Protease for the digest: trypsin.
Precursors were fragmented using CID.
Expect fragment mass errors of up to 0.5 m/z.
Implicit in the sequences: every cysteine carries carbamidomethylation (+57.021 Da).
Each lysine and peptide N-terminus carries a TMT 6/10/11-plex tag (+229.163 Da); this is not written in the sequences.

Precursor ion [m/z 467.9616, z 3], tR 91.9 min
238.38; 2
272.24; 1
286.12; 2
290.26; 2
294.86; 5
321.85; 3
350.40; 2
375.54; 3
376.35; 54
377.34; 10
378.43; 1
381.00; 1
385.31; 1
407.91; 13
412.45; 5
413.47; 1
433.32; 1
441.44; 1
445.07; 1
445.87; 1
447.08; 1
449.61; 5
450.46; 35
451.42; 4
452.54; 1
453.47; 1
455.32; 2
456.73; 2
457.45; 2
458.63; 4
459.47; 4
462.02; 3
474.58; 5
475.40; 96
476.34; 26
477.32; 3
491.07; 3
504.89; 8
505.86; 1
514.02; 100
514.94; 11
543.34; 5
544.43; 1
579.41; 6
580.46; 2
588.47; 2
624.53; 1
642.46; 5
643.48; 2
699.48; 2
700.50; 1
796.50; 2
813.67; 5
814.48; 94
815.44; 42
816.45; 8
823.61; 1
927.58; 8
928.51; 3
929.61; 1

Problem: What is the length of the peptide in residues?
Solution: It has 9 residues.

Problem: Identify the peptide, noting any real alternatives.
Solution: APSLTDLVK (fairly confident)

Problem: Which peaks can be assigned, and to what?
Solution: 514.02 b8(2+) | 475.40 y2 | 814.48 b6 | 376.35 y1 | 815.44 b6+i | 450.46 y6-H2O(2+) | 476.34 y2+i | 407.91 b6(2+) | 377.34 y1+i | 504.89 b8-H2O(2+) | 927.58 b7 | 294.86 y3(2+) | 459.47 y6(2+) | 928.51 b7+i | 796.50 b6-H2O | 588.47 y3 | 699.48 b5 | 700.50 b5+i

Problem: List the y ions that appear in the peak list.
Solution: y1, y2, y3 and y6.